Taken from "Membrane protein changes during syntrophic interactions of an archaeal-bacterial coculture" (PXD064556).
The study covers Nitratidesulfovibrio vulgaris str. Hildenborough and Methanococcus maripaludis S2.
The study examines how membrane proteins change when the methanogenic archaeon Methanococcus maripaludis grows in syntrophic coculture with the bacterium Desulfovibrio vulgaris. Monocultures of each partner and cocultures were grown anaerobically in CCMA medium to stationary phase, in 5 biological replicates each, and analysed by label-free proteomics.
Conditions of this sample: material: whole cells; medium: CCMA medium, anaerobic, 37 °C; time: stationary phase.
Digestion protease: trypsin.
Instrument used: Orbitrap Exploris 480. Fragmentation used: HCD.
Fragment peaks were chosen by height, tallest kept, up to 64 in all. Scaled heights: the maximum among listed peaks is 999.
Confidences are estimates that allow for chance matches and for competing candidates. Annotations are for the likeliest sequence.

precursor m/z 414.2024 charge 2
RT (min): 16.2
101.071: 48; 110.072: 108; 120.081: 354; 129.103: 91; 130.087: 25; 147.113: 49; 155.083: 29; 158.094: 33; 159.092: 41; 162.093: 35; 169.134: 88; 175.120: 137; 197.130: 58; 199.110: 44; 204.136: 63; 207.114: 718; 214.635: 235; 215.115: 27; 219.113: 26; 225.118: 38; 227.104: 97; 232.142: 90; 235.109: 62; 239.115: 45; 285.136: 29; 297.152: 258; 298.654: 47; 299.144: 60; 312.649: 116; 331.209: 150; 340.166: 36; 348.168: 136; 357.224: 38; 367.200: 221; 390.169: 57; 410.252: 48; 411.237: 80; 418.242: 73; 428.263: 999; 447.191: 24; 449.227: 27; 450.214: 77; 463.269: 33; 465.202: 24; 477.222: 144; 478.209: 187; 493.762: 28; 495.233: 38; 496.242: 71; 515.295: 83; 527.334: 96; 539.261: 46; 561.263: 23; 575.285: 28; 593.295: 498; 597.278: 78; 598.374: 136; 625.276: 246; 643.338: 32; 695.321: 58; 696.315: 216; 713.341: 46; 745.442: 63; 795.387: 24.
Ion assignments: y1+ +K (147.113), y2+ +G (204.136), y3+ +Y (367.200), y4+ +E (496.242), y5+ +P (593.295), y5++ (297.152), b2+ +SF (235.109), y1-H2O+ (129.103), y1-NH3+ (130.087), y5-H2O+ (575.285), a2+ (207.114), PEY internal (390.169), PEYG internal (447.191), imm F (120.081)
Hits:
- SFPEYGK (99%)
Theoretical neutral mass: 826.3861 Da
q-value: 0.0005
Protein: Cysteine--tRNA ligase (cysS, Q72BQ5)
Location: 147-153
Organism: Nitratidesulfovibrio vulgaris
Order not shown by the fragments: S1-F2
Probably co-isolated: QTQHFAVPVGR (3+), giving y1+ (175.120), y2+ (232.142), y3+ (331.209), y4+ (428.263), b4+ (495.233), y5+ (527.334), y6+ (598.374), b6+ (713.341), y7+ (745.442)